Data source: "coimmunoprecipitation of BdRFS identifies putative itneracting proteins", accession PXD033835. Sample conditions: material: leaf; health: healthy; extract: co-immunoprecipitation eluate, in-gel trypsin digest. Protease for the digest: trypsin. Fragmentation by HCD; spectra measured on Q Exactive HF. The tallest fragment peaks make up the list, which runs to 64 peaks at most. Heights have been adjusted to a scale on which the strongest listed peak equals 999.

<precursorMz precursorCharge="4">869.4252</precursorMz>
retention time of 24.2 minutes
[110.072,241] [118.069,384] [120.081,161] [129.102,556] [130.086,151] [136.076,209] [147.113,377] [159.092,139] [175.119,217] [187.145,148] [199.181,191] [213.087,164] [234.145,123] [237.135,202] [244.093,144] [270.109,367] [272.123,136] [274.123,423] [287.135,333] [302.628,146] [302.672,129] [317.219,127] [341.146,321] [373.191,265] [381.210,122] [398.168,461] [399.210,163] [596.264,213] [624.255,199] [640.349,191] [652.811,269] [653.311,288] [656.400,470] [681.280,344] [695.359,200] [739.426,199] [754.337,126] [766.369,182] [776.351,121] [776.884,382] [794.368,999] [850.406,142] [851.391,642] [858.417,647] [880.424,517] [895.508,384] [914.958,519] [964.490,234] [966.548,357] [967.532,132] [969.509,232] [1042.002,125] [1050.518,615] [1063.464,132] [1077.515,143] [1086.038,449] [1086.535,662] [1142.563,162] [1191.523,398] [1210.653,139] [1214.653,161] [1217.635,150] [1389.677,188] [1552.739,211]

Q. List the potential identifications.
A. VHEEEGIGPDQLAGDVLYYGDNHAGVVQLHSR
Certainty: secure, 99%

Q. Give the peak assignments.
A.
b7 794.368
y20^2+i 1086.535
y15^2 858.417
b8 851.391
y19^2 1050.518
y16^2 914.958
b17^2 880.424
internal-GPDQ 398.168
y20^2 1086.038
b11 1191.523
y8 895.508
y14^2 776.884
internal-GPD 270.109
y9 966.548
b6 681.280
b6^2 341.146
b12^2+i 653.311
b12^2 652.811
Imm-H 110.072
y17^2 964.490
y1 175.119
b11^2 596.264
y14 1552.739
Imm-Y 136.076
b2 237.135
y13^2 695.359
b5 624.255
y6 739.426
y5 640.349
y13 1389.677
a7 766.369
internal-PD 213.087
y3 399.210
y21^2 1142.563
y11 1217.635
internal-DQ 244.093
y20-17^2 1077.515
internal-GDV 272.123
b10 1063.464
y19-17^2 1042.002
b7-18 776.351